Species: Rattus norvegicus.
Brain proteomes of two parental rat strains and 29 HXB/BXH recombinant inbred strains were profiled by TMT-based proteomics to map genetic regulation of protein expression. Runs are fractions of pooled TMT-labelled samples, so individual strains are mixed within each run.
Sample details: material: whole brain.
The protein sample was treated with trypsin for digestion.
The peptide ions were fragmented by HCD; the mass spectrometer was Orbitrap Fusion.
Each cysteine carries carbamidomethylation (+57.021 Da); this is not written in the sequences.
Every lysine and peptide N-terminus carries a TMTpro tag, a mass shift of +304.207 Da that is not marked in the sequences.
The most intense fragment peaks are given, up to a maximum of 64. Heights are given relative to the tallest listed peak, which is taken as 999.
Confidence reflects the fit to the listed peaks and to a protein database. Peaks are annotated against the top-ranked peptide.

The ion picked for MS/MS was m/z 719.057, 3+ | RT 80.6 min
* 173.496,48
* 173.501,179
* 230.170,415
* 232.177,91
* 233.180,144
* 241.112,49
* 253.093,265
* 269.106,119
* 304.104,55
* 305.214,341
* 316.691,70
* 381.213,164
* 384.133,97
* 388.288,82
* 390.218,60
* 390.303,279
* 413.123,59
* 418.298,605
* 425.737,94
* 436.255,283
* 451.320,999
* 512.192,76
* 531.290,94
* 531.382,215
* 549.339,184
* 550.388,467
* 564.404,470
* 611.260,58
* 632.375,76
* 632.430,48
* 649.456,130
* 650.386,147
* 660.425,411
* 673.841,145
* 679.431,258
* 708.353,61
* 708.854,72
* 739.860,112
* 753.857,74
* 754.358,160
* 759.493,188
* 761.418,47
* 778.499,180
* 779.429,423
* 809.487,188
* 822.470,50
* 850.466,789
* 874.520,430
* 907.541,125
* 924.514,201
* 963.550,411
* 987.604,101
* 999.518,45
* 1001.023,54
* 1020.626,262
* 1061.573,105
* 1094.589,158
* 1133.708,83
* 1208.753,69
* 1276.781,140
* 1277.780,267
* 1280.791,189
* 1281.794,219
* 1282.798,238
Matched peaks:
305.21	cleaved tag
384.13	int. MHD
413.12	int. HDC
436.26	b1
451.32	y1
512.19	int. HDCV
531.29	y6^2+
549.34	b2
550.39	y2
632.38	b3-18
632.43	y3-17
649.46	y3
650.39	b3
673.84	b9^2+
753.86	b10^2+
761.42	b4-18
779.43	b4
809.49	y4
822.47	a5
850.47	b5
924.51	y5
963.55	b6
1061.57	y6
1094.59	b7
Best hit: MLTEAIMHDCVVK
Conf.: 99%
Calculated monoisotopic mass: 2154.1496 Da
Intensity explained: 44%
Bond coverage: 12 of 12
Measured neutral mass: 2154.149 Da
Probable second peptide in the scan: ILEVDLK, 2+, precursor 719.46. Ions: b2 531.38, y2 564.40, b3 660.43, y3 679.43, b4 759.49, y4 778.50, b5 874.52, y5 907.54, b6 987.60, y6 1020.63